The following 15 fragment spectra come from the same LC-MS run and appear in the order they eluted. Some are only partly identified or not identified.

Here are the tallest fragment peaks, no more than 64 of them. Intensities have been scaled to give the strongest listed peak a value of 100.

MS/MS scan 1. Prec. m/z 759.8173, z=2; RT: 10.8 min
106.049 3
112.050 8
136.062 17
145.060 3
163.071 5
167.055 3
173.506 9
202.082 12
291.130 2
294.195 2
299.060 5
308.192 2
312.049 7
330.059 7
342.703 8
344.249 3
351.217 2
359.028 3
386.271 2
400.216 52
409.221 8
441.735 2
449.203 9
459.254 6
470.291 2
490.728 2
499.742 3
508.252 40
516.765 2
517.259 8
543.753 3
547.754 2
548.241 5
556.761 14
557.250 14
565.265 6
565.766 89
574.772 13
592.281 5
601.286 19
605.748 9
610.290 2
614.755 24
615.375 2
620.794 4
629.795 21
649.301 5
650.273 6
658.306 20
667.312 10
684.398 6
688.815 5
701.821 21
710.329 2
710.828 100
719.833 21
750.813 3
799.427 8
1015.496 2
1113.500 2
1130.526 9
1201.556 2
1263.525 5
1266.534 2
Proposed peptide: (+229.16)-RTQS(+79.97)DTDDAGGS [confident]
Explained intensity: 57%
Protein match: Protein FAM118A (FAM118A, Q9NWS6)
Order taken from the database: T2-Q3, S4-D8
What each peak is:
* 106.049 = y1
* 163.071 = y2
* 291.130 = y4
* 386.271 = b1
* 615.375 = b3
* 614.755 = b8(2+)
* 650.273 = b9(2+)
* 145.060 = y2-H2O
* 202.082 = y3-H2O
* 470.291 = b2-NH3
* 684.398 = b4-H3PO4
* 799.427 = b5-H3PO4
* 490.728 = b6-H2O(2+)
* 1015.496 = b7-H3PO4
* 508.252 = b7-H3PO4(2+)
* 548.241 = b7-H2O(2+)
* 1130.526 = b8-H3PO4
* 565.766 = b8-H3PO4(2+)
* 605.748 = b8-H2O(2+)
* 1201.556 = b9-H3PO4
* 601.286 = b9-H3PO4(2+)
* 629.795 = b10-H3PO4(2+)
* 658.306 = b11-H3PO4(2+)
* 710.828 = precursor-H3PO4(2+)
* 750.813 = precursor-H2O(2+)

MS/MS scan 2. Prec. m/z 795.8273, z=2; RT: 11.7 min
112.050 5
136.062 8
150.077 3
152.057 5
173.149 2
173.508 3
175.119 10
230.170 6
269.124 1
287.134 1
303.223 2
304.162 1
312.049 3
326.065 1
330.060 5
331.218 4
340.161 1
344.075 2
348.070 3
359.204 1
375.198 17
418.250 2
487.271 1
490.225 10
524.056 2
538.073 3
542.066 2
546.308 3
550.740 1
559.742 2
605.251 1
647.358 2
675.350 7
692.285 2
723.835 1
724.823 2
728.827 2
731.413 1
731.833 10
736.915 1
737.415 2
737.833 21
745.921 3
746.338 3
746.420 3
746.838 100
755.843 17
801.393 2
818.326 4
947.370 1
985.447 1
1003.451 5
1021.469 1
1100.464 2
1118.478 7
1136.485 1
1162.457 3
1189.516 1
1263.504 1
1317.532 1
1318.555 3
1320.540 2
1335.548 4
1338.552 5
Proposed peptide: (+229.16)-TSQEGS(+79.97)SDDAER [probable]
Explained intensity: 58%
Protein match: Transcriptional regulator ATRX (ATRX, P46100)
Order taken from the database: G5-S6
What each peak is:
* 175.119 = y1
* 304.162 = y2
* 375.198 = y3
* 490.225 = y4
* 605.251 = y5
* 692.285 = y6
* 331.218 = b1
* 418.250 = b2
* 546.308 = b3
* 675.350 = b4
* 287.134 = y2-NH3
* 818.326 = y8-H3PO4
* 947.370 = y9-H3PO4
* 1162.457 = y11-H3PO4
* 801.393 = b6-H3PO4
* 1003.451 = b8-H3PO4
* 1118.478 = b9-H3PO4
* 1189.516 = b10-H3PO4
* 1318.555 = b11-H3PO4
* 303.223 = a1
* 647.358 = a4
* 746.838 = precursor-H3PO4(2+)
* 230.170 = whole tag

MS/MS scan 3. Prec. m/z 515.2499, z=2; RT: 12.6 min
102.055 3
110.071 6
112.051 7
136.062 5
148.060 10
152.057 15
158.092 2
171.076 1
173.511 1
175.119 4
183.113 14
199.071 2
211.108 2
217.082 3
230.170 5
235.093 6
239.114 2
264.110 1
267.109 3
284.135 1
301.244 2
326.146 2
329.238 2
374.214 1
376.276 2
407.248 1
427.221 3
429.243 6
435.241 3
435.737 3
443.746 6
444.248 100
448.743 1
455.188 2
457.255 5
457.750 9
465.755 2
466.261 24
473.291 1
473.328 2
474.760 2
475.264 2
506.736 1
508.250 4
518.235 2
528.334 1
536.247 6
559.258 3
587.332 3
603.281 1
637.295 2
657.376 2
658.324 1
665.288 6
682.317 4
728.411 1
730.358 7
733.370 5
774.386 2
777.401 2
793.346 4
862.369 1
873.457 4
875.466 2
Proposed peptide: (+229.16)-VSGNTS(+79.97)R [possible]; (+229.16)-VSGNT(+79.97)SR [unlikely]
Protein match: Heterogeneous nuclear ribonucleoproteins C1/C2 (HNRNPC, P07910)
What each peak is (first sequence):
* 175.119 = y1
* 329.238 = b1
* 473.291 = b3
* 587.332 = b4
* 158.092 = y1-NH3
* 603.281 = y6-H3PO4
* 301.244 = a1
* 466.261 = precursor-H3PO4(2+)
* 506.736 = precursor-NH3(2+)
* 230.170 = whole tag

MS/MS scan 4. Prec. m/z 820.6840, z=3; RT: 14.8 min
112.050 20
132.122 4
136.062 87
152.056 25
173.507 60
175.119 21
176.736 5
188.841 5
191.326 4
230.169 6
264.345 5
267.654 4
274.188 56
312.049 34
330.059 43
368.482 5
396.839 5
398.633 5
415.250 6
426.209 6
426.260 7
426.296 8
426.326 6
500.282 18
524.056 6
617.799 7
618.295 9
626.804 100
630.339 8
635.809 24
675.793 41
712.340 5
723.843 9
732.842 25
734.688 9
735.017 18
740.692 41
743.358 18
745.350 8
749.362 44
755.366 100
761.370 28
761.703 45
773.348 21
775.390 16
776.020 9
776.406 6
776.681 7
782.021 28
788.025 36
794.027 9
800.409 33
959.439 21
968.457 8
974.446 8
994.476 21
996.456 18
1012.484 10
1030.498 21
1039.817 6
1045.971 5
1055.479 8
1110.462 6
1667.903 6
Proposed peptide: (+229.16)-GQSQTS(+79.97)PDHRS(+79.97)DTSSPEVR [likely]; (+229.16)-GQSQT(+79.97)SPDHRS(+79.97)DTSSPEVR [unlikely]
Protein match: Serine/arginine repetitive matrix protein 2 (SRRM2, Q9UQ35)
What each peak is (first sequence):
* 175.119 = y1
* 274.188 = y2
* 500.282 = y4
* 775.390 = y7
* 675.793 = y11(2+)
* 415.250 = b2
* 630.339 = b4
* 1110.462 = b8
* 959.439 = y9-H3PO4
* 626.804 = y11-H3PO4(2+)
* 732.842 = y13-H3PO4(2+)
* 800.409 = b6-H3PO4
* 1012.484 = b8-H3PO4
* 788.025 = precursor-H3PO4(3+)
* 230.169 = whole tag

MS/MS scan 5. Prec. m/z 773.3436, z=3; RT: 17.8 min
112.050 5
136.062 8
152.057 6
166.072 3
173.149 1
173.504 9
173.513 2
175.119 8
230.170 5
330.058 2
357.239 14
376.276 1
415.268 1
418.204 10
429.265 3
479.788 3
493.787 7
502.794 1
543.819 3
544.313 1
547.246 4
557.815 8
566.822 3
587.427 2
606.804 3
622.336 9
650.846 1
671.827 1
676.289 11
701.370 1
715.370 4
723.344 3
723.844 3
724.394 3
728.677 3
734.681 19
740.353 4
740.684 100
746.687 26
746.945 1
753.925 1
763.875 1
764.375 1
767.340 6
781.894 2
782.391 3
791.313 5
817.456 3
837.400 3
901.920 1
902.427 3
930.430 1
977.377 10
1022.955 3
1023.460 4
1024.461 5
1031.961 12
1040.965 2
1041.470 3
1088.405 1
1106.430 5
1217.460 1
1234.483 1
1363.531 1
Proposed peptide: (+229.16)-K(+229.16)GS(+79.97)GSEQEGEDEEGGER [probable]; (+229.16)-K(+229.16)GSGS(+79.97)EQEGEDEEGGER [unlikely]
Explained intensity: 60%
Protein match: RNA polymerase-associated protein CTR9 homolog (CTR9, Q6PD62)
Order taken from the database: G2-S5, G9-E10, G14-E16
What each peak is (first sequence):
* 175.119 = y1
* 418.204 = y4
* 547.246 = y5
* 676.289 = y6
* 791.313 = y7
* 977.377 = y9
* 1106.430 = y10
* 1234.483 = y11
* 1363.531 = y12
* 587.427 = b1
* 606.804 = b7(2+)
* 1088.405 = y10-H2O
* 1217.460 = y11-NH3
* 357.239 = b3-H3PO4(2+)
* 429.265 = b5-H3PO4(2+)
* 493.787 = b6-H3PO4(2+)
* 557.815 = b7-H3PO4(2+)
* 622.336 = b8-H3PO4(2+)
* 650.846 = b9-H3PO4(2+)
* 715.370 = b10-H3PO4(2+)
* 837.400 = b12-H3PO4(2+)
* 901.920 = b13-H3PO4(2+)
* 930.430 = b14-H3PO4(2+)
* 1023.460 = b16-H3PO4(2+)
* 740.684 = precursor-H3PO4(3+)
* 767.340 = precursor-H2O(3+)
* 230.170 = whole tag
* 902.427 = b13-H3PO4(2+)+i

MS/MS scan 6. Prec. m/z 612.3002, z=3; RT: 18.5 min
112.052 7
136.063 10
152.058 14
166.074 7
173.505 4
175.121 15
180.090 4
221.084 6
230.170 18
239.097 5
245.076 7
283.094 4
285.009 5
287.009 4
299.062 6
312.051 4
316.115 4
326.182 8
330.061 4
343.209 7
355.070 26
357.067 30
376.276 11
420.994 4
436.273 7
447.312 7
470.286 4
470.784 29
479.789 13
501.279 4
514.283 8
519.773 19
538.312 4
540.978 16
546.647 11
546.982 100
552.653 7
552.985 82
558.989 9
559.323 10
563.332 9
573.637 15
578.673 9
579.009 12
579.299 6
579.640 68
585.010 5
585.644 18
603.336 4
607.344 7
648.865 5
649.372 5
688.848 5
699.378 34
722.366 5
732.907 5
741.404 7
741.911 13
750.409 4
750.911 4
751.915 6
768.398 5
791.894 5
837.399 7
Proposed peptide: (+229.16)-S(+79.97)QSK(+229.16)S(+79.97)PTGTPAR [likely]; (+229.16)-SQS(+79.97)K(+229.16)S(+79.97)PTGTPAR [unlikely]
Protein match: Transformer-2 protein homolog alpha (TRA2A, Q13595)
What each peak is (first sequence):
* 175.121 = y1
* 343.209 = y3
* 501.279 = y5
* 699.378 = y7
* 326.182 = y3-NH3
* 768.398 = y8-H3PO4
* 563.332 = y9-H3PO4(2+)
* 514.283 = b3-H3PO4
* 436.273 = b4-H3PO4(2+)
* 519.773 = b5-H3PO4(2+)
* 579.640 = precursor-H3PO4(3+)
* 230.170 = whole tag

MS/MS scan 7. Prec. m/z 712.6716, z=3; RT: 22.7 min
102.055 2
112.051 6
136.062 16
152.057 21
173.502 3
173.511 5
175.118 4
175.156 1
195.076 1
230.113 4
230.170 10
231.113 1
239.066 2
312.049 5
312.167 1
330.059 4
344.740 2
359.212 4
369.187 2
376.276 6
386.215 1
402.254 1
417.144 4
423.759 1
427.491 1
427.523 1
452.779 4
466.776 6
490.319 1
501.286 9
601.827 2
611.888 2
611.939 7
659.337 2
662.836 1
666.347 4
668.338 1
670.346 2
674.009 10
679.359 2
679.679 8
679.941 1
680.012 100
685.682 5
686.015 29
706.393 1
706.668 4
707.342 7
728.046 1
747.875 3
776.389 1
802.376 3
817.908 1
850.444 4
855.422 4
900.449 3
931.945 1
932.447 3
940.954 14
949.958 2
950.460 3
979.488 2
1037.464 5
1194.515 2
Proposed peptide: (+229.16)-EK(+229.16)SES(+79.97)GGSEYGTGPGR [confident]
Explained intensity: 45%
Protein match: Chromodomain-helicase-DNA-binding protein 3 (CHD3, Q12873)
Order taken from the database: K2-S3, G6-E9, Y10-T12, G13-G15
What each peak is:
* 175.118 = y1
* 386.215 = y4
* 707.342 = y7
* 1037.464 = y11
* 359.212 = b1
* 402.254 = b3(2+)
* 466.776 = b4(2+)
* 312.167 = y3-NH3
* 369.187 = y4-NH3
* 501.286 = b5-H3PO4(2+)
* 601.827 = b8-H3PO4(2+)
* 666.347 = b9-H3PO4(2+)
* 747.875 = b10-H3PO4(2+)
* 776.389 = b11-H3PO4(2+)
* 855.422 = b13-H3PO4(2+)
* 680.012 = precursor-H3PO4(3+)
* 706.668 = precursor-H2O(3+)
* 102.055 = E immonium
* 230.170 = whole tag

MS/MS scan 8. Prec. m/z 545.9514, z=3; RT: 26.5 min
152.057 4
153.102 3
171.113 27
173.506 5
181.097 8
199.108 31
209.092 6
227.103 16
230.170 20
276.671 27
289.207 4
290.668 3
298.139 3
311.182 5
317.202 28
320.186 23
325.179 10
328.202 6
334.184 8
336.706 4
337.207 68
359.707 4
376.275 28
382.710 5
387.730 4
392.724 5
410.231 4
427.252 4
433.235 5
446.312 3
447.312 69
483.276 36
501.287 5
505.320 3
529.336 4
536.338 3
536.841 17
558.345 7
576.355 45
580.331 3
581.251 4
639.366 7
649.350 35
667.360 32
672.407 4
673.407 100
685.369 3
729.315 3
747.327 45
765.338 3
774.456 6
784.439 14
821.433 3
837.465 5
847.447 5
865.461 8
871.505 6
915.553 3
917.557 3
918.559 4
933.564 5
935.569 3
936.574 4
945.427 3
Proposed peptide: (+229.16)-SPS(+79.97)PSPTPEAK(+229.16) [probable]
Explained intensity: 71%
Protein match: SWI/SNF complex subunit SMARCC2 (SMARCC2, Q8TAQ2)
Order taken from the database: P2-S3, P4-S5
What each peak is:
* 376.275 = y1
* 447.312 = y2
* 576.355 = y3
* 673.407 = y4
* 337.207 = y4(2+)
* 774.456 = y5
* 387.730 = y5(2+)
* 871.505 = y6
* 317.202 = b1
* 581.251 = b3
* 765.338 = b5
* 558.345 = y3-H2O
* 328.202 = y4-H2O(2+)
* 427.252 = y6-H2O(2+)
* 483.276 = b3-H3PO4
* 580.331 = b4-H3PO4
* 667.360 = b5-H3PO4
* 747.327 = b5-H2O
* 865.461 = b7-H3PO4
* 945.427 = b7-H2O
* 289.207 = a1
* 171.113 = internal PT-CO
* 181.097 = internal PT-H2O
* 199.108 = internal PT
* 209.092 = internal PE-H2O
* 227.103 = internal PE
* 298.139 = internal PEA
* 230.170 = whole tag

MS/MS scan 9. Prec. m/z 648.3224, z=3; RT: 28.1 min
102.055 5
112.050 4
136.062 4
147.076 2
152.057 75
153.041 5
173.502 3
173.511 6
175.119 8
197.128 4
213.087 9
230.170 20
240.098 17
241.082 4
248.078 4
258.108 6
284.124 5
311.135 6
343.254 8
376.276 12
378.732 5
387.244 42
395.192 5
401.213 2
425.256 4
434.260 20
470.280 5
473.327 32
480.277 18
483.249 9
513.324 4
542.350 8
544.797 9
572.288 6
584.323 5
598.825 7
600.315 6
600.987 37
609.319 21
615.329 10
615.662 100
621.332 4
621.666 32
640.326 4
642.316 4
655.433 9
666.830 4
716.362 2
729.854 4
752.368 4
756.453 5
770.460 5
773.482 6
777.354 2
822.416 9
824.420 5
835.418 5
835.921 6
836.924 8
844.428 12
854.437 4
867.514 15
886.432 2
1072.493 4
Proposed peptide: (+229.16)-LTS(+79.97)DEEGEPSGK(+229.16)R [likely]; (+229.16)-LT(+79.97)SDEEGEPSGK(+229.16)R [unlikely]
Protein match: RNA polymerase-associated protein LEO1 (LEO1, Q8WVC0)
What each peak is (first sequence):
* 175.119 = y1
* 773.482 = y5
* 387.244 = y5(2+)
* 480.277 = y7(2+)
* 544.797 = y8(2+)
* 609.319 = y9(2+)
* 666.830 = y10(2+)
* 343.254 = b1
* 756.453 = y5-NH3
* 378.732 = y5-NH3(2+)
* 600.315 = y9-H2O(2+)
* 513.324 = b3-H3PO4
* 886.432 = b6-H3PO4
* 1072.493 = b8-H3PO4
* 615.662 = precursor-H3PO4(3+)
* 642.316 = precursor-H2O(3+)
* 284.124 = internal GEP
* 102.055 = E immonium
* 230.170 = whole tag

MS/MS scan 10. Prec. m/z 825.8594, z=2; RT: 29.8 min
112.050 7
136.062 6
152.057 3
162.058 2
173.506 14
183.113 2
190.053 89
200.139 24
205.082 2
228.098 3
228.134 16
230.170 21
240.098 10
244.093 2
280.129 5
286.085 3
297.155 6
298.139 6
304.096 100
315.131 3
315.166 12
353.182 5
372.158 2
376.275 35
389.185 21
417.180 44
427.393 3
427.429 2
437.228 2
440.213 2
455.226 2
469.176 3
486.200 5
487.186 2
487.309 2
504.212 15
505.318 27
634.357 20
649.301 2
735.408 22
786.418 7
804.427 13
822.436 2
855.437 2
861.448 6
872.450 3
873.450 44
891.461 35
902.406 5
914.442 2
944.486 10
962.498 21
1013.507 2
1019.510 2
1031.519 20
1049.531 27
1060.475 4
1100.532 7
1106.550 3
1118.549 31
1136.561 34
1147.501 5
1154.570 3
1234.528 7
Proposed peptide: (+42.01)-M(+15.99)NLSSASS(+79.97)TEEK(+229.16) [probable]; (+42.01)-M(+15.99)NLSSAS(+79.97)STEEK(+229.16) [unlikely]
Explained intensity: 75%
Protein match: Nucleoplasmin-2 (NPM2, Q86SE8)
Order taken from the database: A6-S7
What each peak is (first sequence):
* 376.275 = y1
* 505.318 = y2
* 634.357 = y3
* 735.408 = y4
* 902.406 = y5
* 1060.475 = y7
* 1147.501 = y8
* 1234.528 = y9
* 190.053 = b1
* 304.096 = b2
* 417.180 = b3
* 504.212 = b4
* 487.309 = y2-H2O
* 804.427 = y5-H3PO4
* 891.461 = y6-H3PO4
* 962.498 = y7-H3PO4
* 1049.531 = y8-H3PO4
* 1136.561 = y9-H3PO4
* 240.098 = b2-CH4SO
* 286.085 = b2-H2O
* 353.182 = b3-CH4SO
* 440.213 = b4-CH4SO
* 486.200 = b4-H2O
* 487.186 = b4-NH3
* 162.058 = a1
* 389.185 = a3
* 200.139 = internal NL-CO
* 228.134 = internal NL
* 297.155 = internal NLS-H2O
* 315.166 = internal NLS
* 230.170 = whole tag

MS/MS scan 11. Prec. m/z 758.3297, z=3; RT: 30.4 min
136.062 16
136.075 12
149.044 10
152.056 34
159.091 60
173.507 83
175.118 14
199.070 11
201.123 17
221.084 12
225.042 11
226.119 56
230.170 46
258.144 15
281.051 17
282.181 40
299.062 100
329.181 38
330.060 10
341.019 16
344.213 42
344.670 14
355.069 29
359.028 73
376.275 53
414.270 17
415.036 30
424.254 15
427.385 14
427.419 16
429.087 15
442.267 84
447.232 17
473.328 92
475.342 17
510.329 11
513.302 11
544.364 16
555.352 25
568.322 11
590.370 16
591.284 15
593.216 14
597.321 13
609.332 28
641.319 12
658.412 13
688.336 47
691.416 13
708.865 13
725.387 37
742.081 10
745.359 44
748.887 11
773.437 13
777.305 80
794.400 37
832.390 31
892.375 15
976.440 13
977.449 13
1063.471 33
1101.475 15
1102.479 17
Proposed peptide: (+229.16)-NPS(+79.97)SAGSWNSGSSGPGSTGNR [possible]; (+229.16)-NPSS(+79.97)AGSWNSGSSGPGSTGNR [possible]
Protein match: Fibrinogen alpha chain (FGA, P02671)
What each peak is (first sequence):
* 175.118 = y1
* 447.232 = y4
* 591.284 = y6
* 688.336 = y7
* 344.670 = y7(2+)
* 745.359 = y8
* 832.390 = y9
* 976.440 = y11
* 1063.471 = y12
* 344.213 = b1
* 597.321 = b4-H3PO4
* 725.387 = b6-H3PO4
* 892.375 = b7-H2O
* 159.091 = W immonium
* 230.170 = whole tag
* 977.449 = y11+i

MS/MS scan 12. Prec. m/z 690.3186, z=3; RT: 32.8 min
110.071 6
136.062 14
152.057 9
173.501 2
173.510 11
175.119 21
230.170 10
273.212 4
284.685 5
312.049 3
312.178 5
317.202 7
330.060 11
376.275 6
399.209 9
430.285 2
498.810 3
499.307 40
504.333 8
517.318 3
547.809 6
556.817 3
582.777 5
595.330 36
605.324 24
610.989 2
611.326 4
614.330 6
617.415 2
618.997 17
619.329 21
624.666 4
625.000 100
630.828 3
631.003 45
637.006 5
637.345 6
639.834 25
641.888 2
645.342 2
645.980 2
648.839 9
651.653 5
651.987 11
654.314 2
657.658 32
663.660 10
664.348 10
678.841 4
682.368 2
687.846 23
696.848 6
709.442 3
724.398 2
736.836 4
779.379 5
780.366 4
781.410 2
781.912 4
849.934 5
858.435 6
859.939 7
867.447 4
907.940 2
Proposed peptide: (+229.16)-SLS(+79.97)PLGGRDDS(+79.97)PVSHR [confident]
Explained intensity: 38%
Protein match: Cyclin-dependent kinase 13 (CDK13, Q14004)
Order taken from the database: P4-D10, P12-V13
What each peak is:
* 175.119 = y1
* 312.178 = y2
* 399.209 = y3
* 595.330 = y5
* 736.836 = y13(2+)
* 317.202 = b1
* 430.285 = b2
* 654.314 = b10(2+)
* 664.348 = y6-H3PO4
* 779.379 = y7-H3PO4
* 582.777 = y11-H3PO4(2+)
* 687.846 = y13-H3PO4(2+)
* 499.307 = b3-H3PO4
* 709.442 = b5-H3PO4
* 547.809 = b9-H3PO4(2+)
* 605.324 = b10-H3PO4(2+)
* 657.658 = precursor-H3PO4(3+)
* 110.071 = H immonium
* 230.170 = whole tag

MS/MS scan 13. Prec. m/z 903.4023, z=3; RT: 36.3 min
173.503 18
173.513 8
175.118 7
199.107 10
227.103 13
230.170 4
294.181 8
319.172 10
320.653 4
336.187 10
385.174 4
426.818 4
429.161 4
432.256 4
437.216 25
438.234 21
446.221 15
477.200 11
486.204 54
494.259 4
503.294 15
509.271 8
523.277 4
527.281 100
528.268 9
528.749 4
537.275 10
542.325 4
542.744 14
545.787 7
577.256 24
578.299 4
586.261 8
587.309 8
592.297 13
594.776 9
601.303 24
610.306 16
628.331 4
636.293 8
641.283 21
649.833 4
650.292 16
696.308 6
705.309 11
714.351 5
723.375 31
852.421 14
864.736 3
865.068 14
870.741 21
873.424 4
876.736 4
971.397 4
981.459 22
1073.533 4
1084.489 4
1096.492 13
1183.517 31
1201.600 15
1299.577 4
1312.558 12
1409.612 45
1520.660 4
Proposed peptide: (+229.16)-SRS(+79.97)ESDLSQPESDEEGYALSGR [possible]; (+229.16)-S(+79.97)RSESDLSQPESDEEGYALSGR [possible]
Protein match: Probable E3 ubiquitin-protein ligase HERC1 (HERC1, Q15751)
What each peak is (first sequence):
* 175.118 = y1
* 319.172 = y3
* 432.256 = y4
* 503.294 = y5
* 723.375 = y7
* 852.421 = y8
* 981.459 = y9
* 1096.492 = y10
* 1183.517 = y11
* 1312.558 = y12
* 1409.612 = y13
* 705.309 = y13(2+)
* 320.653 = b3(2+)
* 385.174 = b4(2+)
* 971.397 = b6
* 486.204 = b6(2+)
* 1084.489 = b7
* 542.744 = b7(2+)
* 586.261 = b8(2+)
* 1299.577 = b9
* 650.292 = b9(2+)
* 696.308 = y13-H2O(2+)
* 542.325 = b3-H3PO4
* 336.187 = b4-H3PO4(2+)
* 873.424 = b6-H3PO4
* 437.216 = b6-H3PO4(2+)
* 477.200 = b6-H2O(2+)
* 1073.533 = b8-H3PO4
* 537.275 = b8-H3PO4(2+)
* 577.256 = b8-H2O(2+)
* 1201.600 = b9-H3PO4
* 601.303 = b9-H3PO4(2+)
* 641.283 = b9-H2O(2+)
* 649.833 = b10-H3PO4(2+)
* 714.351 = b11-H3PO4(2+)
* 870.741 = precursor-H3PO4(3+)
* 199.107 = internal PE-CO
* 227.103 = internal PE
* 429.161 = internal PESD
* 230.170 = whole tag

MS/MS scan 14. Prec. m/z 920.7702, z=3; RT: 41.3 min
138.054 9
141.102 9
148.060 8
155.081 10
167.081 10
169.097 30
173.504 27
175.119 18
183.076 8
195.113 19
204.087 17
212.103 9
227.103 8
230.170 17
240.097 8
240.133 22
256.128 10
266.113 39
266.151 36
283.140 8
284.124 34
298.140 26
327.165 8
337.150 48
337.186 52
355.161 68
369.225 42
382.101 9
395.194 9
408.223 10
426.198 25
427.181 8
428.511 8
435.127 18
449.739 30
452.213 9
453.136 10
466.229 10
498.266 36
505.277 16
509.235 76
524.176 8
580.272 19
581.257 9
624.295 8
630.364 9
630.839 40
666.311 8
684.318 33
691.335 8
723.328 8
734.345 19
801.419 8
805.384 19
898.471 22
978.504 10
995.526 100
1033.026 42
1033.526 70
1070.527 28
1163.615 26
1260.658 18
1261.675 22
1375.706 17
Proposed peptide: (+42.01)-S(+79.97)ATAATAPPAAPAGEGGPPAPPPNLTSNR [likely]; (+42.01)-SAT(+79.97)AATAPPAAPAGEGGPPAPPPNLTSNR [unlikely]
Protein match: Vesicle-associated membrane protein 2 (VAMP2, P63027)
What each peak is (first sequence):
* 175.119 = y1
* 801.419 = y7
* 898.471 = y8
* 449.739 = y8(2+)
* 995.526 = y9
* 498.266 = y9(2+)
* 1163.615 = y11
* 1260.658 = y12
* 630.839 = y12(2+)
* 1033.026 = y22(2+)
* 382.101 = b3
* 453.136 = b4
* 524.176 = b5
* 978.504 = y9-NH3
* 183.076 = b2-H3PO4
* 284.124 = b3-H3PO4
* 355.161 = b4-H3PO4
* 435.127 = b4-H2O
* 426.198 = b5-H3PO4
* 212.103 = internal GGP
* 240.133 = internal PAA
* 266.151 = internal APP
* 337.186 = internal APPA
* 408.223 = internal PAAPA
* 505.277 = internal PPAAPA
* 1033.526 = y22(2+)+i

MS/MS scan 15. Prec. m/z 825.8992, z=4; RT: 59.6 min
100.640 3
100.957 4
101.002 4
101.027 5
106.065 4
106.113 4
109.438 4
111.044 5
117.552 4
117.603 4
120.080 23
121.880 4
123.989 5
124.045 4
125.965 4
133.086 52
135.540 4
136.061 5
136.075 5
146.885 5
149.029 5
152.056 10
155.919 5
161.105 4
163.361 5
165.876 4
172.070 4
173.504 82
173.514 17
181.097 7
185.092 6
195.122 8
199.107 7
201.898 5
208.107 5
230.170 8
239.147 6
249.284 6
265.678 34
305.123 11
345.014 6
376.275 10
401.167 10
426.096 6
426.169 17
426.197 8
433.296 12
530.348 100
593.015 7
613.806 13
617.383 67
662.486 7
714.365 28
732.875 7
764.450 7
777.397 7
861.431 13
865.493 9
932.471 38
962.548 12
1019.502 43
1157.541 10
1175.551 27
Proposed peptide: (+229.16)-AYSYFASSS(+79.97)PPLSPSSPSESPTFSPGK(+229.16) [possible]; (+229.16)-AYSYFASS(+79.97)SPPLSPSSPSESPTFSPGK(+229.16) [unlikely]; (+229.16)-AYSYFASSSPPLS(+79.97)PSSPSESPTFSPGK(+229.16) [unlikely]; (+229.16)-AYSYFASSSPPLSPSSPSES(+79.97)PTFSPGK(+229.16) [unlikely]
What each peak is (first sequence):
* 376.275 = y1
* 433.296 = y2
* 530.348 = y3
* 265.678 = y3(2+)
* 617.383 = y4
* 764.450 = y5
* 865.493 = y6
* 962.548 = y7
* 714.365 = b4
* 861.431 = b5
* 932.471 = b6
* 1019.502 = b7
* 1175.551 = b9-H3PO4
* 181.097 = internal PT-H2O
* 185.092 = internal SP
* 199.107 = internal PT
* 401.167 = internal SPSE
* 120.080 = F immonium
* 136.075 = Y immonium
* 230.170 = whole tag

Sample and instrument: The sample was obtained from Homo sapiens. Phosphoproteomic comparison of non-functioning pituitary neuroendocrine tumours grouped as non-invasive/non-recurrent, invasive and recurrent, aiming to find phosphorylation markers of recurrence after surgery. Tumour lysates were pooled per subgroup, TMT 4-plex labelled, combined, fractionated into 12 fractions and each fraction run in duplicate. Protease for the digest: trypsin. MS2 spectra: HCD, acquired on LTQ Orbitrap.